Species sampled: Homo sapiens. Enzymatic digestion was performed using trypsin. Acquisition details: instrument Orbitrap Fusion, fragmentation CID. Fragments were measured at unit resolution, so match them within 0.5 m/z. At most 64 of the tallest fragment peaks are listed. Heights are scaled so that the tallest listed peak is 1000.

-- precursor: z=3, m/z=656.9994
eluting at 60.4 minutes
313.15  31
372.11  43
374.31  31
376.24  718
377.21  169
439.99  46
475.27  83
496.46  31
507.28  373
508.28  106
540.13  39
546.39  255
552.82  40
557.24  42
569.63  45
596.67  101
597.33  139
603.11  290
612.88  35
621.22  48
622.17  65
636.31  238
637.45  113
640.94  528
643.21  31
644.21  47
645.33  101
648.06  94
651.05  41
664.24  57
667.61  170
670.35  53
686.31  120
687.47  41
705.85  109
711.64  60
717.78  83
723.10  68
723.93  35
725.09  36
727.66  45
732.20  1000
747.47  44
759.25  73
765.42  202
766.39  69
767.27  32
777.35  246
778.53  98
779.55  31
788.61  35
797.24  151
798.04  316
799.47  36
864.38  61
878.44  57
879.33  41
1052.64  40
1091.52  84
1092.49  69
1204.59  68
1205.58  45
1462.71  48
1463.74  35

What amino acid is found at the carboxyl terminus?
K (lysine).

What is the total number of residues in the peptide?
15 residues long.

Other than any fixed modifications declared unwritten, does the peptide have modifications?
Yes - carbamidomethylation on C1 and a TMT 6/10/11-plex tag on K15.

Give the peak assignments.
376.24: y1
377.21: y1 iso1
496.46: y6^2
507.28: y2
508.28: y2 iso1
546.39: b10^2
596.67: y8^2
603.11: b11^2
636.31: y3
637.45: y3 iso1
664.24: b6
667.61: b12^2
732.20: b13^2
747.47: y4-H2O
765.42: y4
766.39: y4 iso1
777.35: b7
778.53: b7 iso1
797.24: b14^2
864.38: b8
878.44: y5
879.33: y5 iso1
1091.52: b10
1092.49: b10 iso1
1204.59: b11
1205.58: b11 iso1
1462.71: b13
1463.74: b13 iso1

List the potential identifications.
C[+57.0215]SDSTLLSNLLEEMK[+229.1629], probability 99%

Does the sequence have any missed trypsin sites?
Count: 0.

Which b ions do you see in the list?
b6, b7, b8, b10, b11, b12, b13 and b14.